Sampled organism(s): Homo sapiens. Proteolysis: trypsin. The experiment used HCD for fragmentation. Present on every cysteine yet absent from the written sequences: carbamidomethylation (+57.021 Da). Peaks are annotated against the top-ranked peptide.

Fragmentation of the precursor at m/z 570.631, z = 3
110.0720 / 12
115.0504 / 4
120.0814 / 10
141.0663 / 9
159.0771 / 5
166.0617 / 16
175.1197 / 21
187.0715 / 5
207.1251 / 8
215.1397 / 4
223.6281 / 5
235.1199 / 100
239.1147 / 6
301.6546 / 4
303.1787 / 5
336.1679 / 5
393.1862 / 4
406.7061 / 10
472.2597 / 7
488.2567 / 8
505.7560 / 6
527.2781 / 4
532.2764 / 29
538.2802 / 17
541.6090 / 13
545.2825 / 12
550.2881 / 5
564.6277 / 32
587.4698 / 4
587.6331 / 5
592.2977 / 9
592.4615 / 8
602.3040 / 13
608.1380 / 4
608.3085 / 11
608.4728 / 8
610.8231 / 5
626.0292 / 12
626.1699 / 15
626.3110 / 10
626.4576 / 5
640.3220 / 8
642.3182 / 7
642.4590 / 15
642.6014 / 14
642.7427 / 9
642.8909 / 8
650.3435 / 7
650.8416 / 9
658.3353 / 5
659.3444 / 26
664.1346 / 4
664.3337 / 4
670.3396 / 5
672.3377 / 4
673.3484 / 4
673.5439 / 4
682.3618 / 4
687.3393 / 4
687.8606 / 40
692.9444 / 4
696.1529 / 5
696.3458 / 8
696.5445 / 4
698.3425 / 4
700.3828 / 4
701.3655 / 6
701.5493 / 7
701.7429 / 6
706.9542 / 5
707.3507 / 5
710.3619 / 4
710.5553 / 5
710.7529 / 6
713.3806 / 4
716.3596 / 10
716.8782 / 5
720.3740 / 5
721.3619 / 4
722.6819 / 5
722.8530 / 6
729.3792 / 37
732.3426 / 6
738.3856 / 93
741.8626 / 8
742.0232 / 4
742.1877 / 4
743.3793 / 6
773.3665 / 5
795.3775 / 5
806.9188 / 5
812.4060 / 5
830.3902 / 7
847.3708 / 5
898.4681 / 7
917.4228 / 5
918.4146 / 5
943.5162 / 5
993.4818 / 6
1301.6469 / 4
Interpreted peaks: 235.1199: b2, 738.3856: y14 2+, 687.8606: y13 2+, 729.3792: y14-H2O 2+, 564.6277: prec-H2O 3+, 659.3444: y12 2+, 175.1197: y1, 538.2802: y15 3+, 602.3040: y11-NH3 2+, 110.0720: immonium H, 406.7061: y7 2+, 141.0663: int. TG-H2O, 650.8416: y12-NH3 2+, 640.3220: y5-H2O, 207.1251: a2, 898.4681: b9, 650.3435: y12-H2O 2+, 993.4818: y9-NH3, 239.1147: int. HT, 505.7560: y9 2+, 159.0771: int. TG, 812.4060: y7, 610.8231: y11 2+, 658.3353: y5, 795.3775: y7-NH3, 223.6281: y3 2+, 806.9188: y15 2+, 336.1679: b3, 700.3828: b7, 393.1862: b4, 682.3618: b7-H2O
Interpretation: PHTGPPLPTPGPDRDR
Confidence: firm
Modified residues: none; Molecular formula: C74H116N24O23; Calculated monoisotopic mass: 1708.8645 Da; Share of listed intensity explained: 53%; Backbone bonds with an ion: 10 of 15; Protein: Carbohydrate sulfotransferase 12 (CHST12, Q9NRB3); Protein positions: 43-58; Residues the ladder does not order: P6-L7, P8-T9, P10-G11, P12-D13, R14-D15